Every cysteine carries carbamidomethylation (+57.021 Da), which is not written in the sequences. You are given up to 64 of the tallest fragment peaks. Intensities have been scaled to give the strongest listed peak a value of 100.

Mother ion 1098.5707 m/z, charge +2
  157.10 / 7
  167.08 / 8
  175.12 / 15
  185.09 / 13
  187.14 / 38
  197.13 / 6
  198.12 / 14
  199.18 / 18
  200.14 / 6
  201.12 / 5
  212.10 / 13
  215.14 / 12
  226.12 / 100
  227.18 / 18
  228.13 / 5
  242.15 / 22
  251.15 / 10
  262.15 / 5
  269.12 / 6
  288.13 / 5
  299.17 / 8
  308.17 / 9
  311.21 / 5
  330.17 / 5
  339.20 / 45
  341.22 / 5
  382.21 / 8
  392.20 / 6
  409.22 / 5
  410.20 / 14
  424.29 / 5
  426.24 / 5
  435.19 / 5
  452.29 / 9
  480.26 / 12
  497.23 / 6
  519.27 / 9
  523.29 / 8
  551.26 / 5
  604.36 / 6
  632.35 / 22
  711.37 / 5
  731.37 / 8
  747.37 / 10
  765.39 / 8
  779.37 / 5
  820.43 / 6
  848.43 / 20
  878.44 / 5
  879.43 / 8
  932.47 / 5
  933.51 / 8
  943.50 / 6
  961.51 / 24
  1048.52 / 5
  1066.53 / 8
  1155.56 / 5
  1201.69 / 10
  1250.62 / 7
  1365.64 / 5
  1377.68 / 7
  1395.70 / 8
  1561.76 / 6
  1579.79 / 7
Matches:
1. TIDPNGLHLPSYSPSPQLIF | 90%
PTMs: none
Calculated monoisotopic mass: 2195.1263 Da
Error: +0.3 ppm
Backbone bonds with an ion: 7 of 19
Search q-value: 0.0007
Neutral mass: 2195.127 Da
Residues whose order the peaks leave open: T1-I2, P4-L7, P10-S13, P14-S15, P16-F20
Matched peaks:
  157.10 / 7 "?"
  167.08 / 8 "?"
  175.12 / 15 "?"
  185.09 / 13 "?"
  187.14 / 38 "a2"
  197.13 / 6 "b2-18"
  198.12 / 14 "?"
  199.18 / 18 "?"
  200.14 / 6 "?"
  201.12 / 5 "?"
  212.10 / 13 "?"
  215.14 / 12 "b2"
  226.12 / 100 "?"
  227.18 / 18 "?"
  228.13 / 5 "?"
  242.15 / 22 "?"
  251.15 / 10 "?"
  262.15 / 5 "?"
  269.12 / 6 "internal PNG"
  288.13 / 5 "?"
  299.17 / 8 "?"
  308.17 / 9 "internal GLH"
  311.21 / 5 "?"
  330.17 / 5 "b3"
  339.20 / 45 "internal PQL"
  341.22 / 5 "?"
  382.21 / 8 "internal PNGL"
  392.20 / 6 "?"
  409.22 / 5 "?"
  410.20 / 14 "internal PSPQ"
  424.29 / 5 "?"
  426.24 / 5 "internal SPQL"
  435.19 / 5 "internal PSYS"
  452.29 / 9 "internal PQLI"
  480.26 / 12 "?"
  497.23 / 6 "?"
  519.27 / 9 "internal PNGLH"
  523.29 / 8 "internal PSPQL"
  551.26 / 5 "?"
  604.36 / 6 "?"
  632.35 / 22 "internal PNGLHL"
  711.37 / 5 "b7"
  731.37 / 8 "?"
  747.37 / 10 "?"
  765.39 / 8 "?"
  779.37 / 5 "?"
  820.43 / 6 "a8"
  848.43 / 20 "b8"
  878.44 / 5 "?"
  879.43 / 8 "?"
  932.47 / 5 "?"
  933.51 / 8 "?"
  943.50 / 6 "b9-18"
  961.51 / 24 "b9"
  1048.52 / 5 "?"
  1066.53 / 8 "?"
  1155.56 / 5 "?"
  1201.69 / 10 "?"
  1250.62 / 7 "?"
  1365.64 / 5 "?"
  1377.68 / 7 "b13-18"
  1395.70 / 8 "b13"
  1561.76 / 6 "b15-18"
  1579.79 / 7 "b15"

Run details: Enzyme used for proteolysis: trypsin. Fragmentation | HCD.